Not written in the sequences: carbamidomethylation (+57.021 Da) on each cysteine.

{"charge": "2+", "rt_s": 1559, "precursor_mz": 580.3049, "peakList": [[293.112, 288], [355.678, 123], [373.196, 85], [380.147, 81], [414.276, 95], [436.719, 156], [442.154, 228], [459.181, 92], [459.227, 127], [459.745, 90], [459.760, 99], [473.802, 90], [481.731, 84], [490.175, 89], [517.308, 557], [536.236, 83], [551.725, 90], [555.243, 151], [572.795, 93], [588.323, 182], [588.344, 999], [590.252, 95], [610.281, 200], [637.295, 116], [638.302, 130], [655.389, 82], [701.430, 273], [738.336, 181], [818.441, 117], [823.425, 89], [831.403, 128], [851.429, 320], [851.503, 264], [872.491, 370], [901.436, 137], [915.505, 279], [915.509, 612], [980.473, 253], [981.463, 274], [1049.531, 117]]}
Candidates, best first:
* TGEGNIAGALTR	0.90
Modifications: none; Chemical formula: C47H82N16O18; Theoretical neutral mass: 1158.5993 Da; Precursor error: -3.5 ppm; Share of listed intensity explained: 34%; Backbone bonds with an ion: 4 of 11; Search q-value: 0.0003; Species: Caulobacter vibrioides; Order not shown by the fragments: T1-E3, G4-N5, G8-R12
Matched peaks: y5 at 517.308 | y6 +A at 588.344 | y7 +I at 701.430 | y9 +GN at 872.491 | b5 at 459.181 | b5-NH3 at 442.154 | b6-NH3 at 555.243

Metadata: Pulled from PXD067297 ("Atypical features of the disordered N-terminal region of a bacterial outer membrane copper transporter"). The biological material was derived from Caulobacter vibrioides NA1000. Sample details: strain: NA1000; medium: PYE. Digestion: trypsin. The instrument used was timsTOF Pro.